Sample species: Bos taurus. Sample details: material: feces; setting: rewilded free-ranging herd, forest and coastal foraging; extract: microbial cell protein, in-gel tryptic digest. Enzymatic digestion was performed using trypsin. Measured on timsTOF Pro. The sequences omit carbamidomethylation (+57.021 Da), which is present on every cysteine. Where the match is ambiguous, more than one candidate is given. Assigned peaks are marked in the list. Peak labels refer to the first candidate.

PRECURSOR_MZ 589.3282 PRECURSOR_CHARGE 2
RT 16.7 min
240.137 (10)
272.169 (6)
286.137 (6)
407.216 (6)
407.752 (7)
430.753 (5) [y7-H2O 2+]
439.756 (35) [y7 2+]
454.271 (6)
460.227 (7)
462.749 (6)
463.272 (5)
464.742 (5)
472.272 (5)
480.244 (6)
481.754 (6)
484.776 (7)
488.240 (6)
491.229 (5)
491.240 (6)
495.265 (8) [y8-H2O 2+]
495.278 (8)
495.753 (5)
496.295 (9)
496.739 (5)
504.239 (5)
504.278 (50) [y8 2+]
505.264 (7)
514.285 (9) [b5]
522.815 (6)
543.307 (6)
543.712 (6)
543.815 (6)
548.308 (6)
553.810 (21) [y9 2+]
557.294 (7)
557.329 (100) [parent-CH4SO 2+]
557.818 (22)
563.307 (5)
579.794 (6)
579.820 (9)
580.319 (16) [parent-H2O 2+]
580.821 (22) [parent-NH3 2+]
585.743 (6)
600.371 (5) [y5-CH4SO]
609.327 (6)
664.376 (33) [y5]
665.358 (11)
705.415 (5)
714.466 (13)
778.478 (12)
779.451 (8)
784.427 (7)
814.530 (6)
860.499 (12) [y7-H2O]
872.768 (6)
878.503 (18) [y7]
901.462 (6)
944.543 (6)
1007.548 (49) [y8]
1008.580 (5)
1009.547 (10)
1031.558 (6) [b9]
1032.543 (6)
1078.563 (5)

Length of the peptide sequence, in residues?
10 residues in total.

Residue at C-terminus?
Lysine, written K.

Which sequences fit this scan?
AVETLKEM[+15.9949]IK (0.99)

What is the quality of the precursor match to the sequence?
The computed m/z is 589.3285; the error is therefore -0.5 ppm.

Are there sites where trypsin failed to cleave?
1 left uncut: after K6.

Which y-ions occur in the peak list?
y5, y7, y8 and y9.

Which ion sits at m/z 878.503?
It is y7 at m/z 878.503: the last 7 residues (TLKEMIK), charge 1+.